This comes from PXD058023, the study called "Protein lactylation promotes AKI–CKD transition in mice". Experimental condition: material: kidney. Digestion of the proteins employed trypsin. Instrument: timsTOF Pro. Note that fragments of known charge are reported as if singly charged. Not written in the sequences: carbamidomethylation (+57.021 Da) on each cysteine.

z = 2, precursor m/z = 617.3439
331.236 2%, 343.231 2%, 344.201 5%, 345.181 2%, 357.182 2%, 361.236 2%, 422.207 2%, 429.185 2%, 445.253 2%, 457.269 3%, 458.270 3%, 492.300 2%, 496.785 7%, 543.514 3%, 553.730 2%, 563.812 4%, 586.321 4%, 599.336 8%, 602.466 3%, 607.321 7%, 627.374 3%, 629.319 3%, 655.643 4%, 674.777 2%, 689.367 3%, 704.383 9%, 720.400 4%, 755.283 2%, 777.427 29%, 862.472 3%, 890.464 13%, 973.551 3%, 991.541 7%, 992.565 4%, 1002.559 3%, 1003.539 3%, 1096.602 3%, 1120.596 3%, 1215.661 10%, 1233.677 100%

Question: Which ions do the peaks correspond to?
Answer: 492.300 y4; 607.321 y5; 720.400 y6; 777.427 y7; 991.541 y8; 1120.596 y9; 457.269 b3; 627.374 b5; 1002.559 b8; 973.551 y8-H2O

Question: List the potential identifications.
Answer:
  LEK[+86.0368]GIDFIGR, probability 90%